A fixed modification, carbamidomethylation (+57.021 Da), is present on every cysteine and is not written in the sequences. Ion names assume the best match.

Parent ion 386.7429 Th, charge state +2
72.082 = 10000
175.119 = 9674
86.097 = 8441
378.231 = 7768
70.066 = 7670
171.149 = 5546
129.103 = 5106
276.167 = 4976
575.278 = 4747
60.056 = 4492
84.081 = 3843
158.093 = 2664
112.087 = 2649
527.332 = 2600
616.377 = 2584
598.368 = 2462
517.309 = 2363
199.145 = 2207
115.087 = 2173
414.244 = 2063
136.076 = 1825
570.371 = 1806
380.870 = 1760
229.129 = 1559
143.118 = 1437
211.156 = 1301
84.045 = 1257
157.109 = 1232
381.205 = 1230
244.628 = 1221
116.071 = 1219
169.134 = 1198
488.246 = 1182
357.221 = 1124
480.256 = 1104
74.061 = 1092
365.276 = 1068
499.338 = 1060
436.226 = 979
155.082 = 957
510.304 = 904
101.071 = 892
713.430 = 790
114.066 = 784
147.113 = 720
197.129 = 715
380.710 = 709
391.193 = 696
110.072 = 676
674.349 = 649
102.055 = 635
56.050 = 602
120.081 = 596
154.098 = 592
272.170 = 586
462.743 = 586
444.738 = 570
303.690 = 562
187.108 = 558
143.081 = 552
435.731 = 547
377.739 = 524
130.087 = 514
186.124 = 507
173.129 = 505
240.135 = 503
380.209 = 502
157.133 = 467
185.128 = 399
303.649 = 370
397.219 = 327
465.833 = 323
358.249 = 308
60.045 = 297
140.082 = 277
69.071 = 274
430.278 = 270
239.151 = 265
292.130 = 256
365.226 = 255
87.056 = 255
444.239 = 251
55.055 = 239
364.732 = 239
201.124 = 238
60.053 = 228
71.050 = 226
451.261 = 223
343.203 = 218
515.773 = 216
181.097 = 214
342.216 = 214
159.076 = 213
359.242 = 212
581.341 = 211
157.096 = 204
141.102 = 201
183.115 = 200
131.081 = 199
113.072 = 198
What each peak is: y1+ 175.119, y3+ 359.242, y4+ 430.278, y5+ 517.309, y6+ 616.377, b4+ 414.244, b5+ 527.332, b6+ 598.368, y1-H2O+ 157.109, y1-NH3+ 158.093, y2-NH3+ 229.129, y3-NH3+ 342.216, b2-NH3+ 239.151, b4-NH3+ 397.219, b5-NH3+ 510.304, b6-NH3+ 581.341, a5+ 499.338, a6+ 570.371, p-H2O++ 377.739, p-NH3++ 378.231, imm S 60.045, imm V 72.082, imm L/I 86.097, imm R-NH3 112.087
Sequence: RVSALAR (confidence 99%)
Mods: none | Theoretical neutral mass: 771.4715 Da | Error: -0.4 ppm | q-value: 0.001 | Observed mass: 771.471 Da

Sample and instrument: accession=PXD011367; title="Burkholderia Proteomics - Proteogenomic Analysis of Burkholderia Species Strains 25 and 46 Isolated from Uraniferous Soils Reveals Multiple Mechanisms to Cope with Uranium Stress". Sample: Burkholderia sp. H5.7(2011). Conditions of this sample: strain: SRS-46; genome: SAMN08567954; material: cells; treatment: uranyl nitrate; dose: 1000 µM uranium; time: 1 day; medium: 4 M medium with 0.04% yeast extract. Protease used: trypsin. The measurements were made on Q Exactive.